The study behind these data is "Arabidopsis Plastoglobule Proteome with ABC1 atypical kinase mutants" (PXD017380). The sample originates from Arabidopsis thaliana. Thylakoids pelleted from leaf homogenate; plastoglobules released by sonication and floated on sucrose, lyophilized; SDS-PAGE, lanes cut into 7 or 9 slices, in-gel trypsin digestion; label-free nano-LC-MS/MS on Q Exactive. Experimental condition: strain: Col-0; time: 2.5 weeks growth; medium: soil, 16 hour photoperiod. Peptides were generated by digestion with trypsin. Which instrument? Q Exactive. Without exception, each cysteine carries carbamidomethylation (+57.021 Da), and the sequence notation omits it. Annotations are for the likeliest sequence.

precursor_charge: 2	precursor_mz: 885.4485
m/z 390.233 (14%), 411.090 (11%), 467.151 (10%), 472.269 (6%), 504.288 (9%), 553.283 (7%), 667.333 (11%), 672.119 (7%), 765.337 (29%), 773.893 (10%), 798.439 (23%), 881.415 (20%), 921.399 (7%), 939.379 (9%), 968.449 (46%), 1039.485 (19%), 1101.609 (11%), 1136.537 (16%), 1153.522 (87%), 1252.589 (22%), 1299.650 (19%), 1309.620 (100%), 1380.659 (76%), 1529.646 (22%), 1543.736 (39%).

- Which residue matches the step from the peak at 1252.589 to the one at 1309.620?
  For a gap of 57.031, the match is glycine (G), with residue mass 57.021.

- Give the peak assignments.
  553.283 is y5, 881.415 is y8, 968.449 is y9, 1039.485 is y10, 1153.522 is y11, 1252.589 is y12, 1309.620 is y13, 1380.659 is y14, 1543.736 is y15, 390.233 is b3

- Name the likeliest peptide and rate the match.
  1. IIYAGVNASDVNFSSGR [high, 99%]

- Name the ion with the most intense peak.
  m/z 1309.620 is assigned as y13, that is, the last 13 residues (GVNASDVNFSSGR), charge 1+.

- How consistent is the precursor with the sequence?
  The expected m/z is 885.4445, making the error +4.5 ppm.

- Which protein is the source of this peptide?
  (thale cress) hypothetical protein (AT9943_LOCUS3462, A0A7G2E2S3), residues 349 to 365 (other genes whose proteins hold it: 4).